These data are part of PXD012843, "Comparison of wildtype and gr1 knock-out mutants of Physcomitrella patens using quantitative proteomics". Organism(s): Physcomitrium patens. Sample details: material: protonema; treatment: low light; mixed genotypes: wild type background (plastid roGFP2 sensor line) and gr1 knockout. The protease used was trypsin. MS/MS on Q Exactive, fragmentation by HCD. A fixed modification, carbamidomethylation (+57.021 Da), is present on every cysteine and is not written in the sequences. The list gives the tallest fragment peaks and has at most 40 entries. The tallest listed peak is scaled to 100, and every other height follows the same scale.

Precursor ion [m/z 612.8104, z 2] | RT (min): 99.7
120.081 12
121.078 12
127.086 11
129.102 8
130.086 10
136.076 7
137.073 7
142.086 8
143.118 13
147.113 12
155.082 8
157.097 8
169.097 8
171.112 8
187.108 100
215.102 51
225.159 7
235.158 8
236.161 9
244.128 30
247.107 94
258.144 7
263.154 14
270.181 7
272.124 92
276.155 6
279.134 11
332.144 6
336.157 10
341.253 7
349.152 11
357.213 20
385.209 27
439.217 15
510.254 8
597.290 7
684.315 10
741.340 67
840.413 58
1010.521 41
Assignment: DVGLVGSSAYEK
Posterior probability: 99%
Other possibilities: none close
Molecular formula: C53H85N13O20
Error: +2.3 ppm
Share of listed intensity explained: 72%
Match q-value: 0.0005
Measured neutral mass: 1223.606 Da
Interpreted peaks: 147.113 y1 | 276.155 y2 | 439.217 y3 | 510.254 y4 | 597.290 y5 | 684.315 y6 | 741.340 y7 | 840.413 y8 | 1010.521 y10 | 215.102 b2 | 272.124 b3 | 385.209 b4 | 129.102 y1-H2O | 130.086 y1-NH3 | 258.144 y2-H2O | 187.108 a2 | 244.128 a3 | 357.213 a4 | 143.118 internal GL-CO | 157.097 internal VG | 171.112 internal GL | 270.181 internal VGL | 136.076 imm(Y)